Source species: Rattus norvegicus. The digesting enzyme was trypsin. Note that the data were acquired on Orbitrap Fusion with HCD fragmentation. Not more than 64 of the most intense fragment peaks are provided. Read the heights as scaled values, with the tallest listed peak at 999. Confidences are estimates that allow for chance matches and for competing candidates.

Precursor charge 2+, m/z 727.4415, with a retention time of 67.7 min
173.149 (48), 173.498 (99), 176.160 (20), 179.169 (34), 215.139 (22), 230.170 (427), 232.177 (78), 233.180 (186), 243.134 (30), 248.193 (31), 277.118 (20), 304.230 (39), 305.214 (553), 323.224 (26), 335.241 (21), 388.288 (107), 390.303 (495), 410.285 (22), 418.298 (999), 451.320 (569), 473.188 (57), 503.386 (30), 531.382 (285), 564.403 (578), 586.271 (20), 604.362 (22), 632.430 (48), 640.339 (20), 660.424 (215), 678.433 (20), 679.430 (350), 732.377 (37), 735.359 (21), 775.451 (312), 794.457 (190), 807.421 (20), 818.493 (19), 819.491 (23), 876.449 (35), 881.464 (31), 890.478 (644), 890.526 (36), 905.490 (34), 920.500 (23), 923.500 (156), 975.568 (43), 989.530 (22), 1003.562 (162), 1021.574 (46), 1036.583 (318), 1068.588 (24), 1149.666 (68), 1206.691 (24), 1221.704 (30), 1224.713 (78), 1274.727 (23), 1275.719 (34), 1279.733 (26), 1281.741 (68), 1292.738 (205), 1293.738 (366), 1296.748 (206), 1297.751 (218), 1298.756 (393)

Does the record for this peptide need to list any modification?
Yes, this peptide carries a TMTpro tag on the N-terminus and a TMTpro tag on K7.

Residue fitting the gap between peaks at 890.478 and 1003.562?
That is a gap of 113.084, so it matches leucine or isoleucine (L/I) (residue mass 113.084).

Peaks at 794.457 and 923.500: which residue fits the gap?
Taking the difference yields 129.043, in agreement with glutamate (E), residue mass 129.043.

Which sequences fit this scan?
{"[TMTpro]-ILEDDLK[TMTpro]": "secure, 99%"}

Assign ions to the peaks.
451.320 = y1 +K[TMTpro]; 564.403 = y2 +L; 679.430 = y3 +D; 794.457 = y4 +D; 923.500 = y5 +E; 1036.583 = y6 +L; 418.298 = b1 +[TMTpro]-I; 531.382 = b2 +L; 660.424 = b3 +E; 775.451 = b4 +D; 890.478 = b5 +D; 1003.562 = b6 +L; 905.490 = y5-H2O; 390.303 = a1; 503.386 = a2; 632.430 = a3; 975.568 = a6; 215.139 = internal LE-CO; 243.134 = internal LE; 473.188 = internal LEDD; 305.214 = tag ion

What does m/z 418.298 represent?
The peak at m/z 418.298 is assigned to b1, which represents the first residue (I), charge 1+.

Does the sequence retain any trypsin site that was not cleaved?
Zero missed sites.

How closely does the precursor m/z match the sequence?
Referenced to the computed m/z of 727.4415, the error is 0.0 ppm.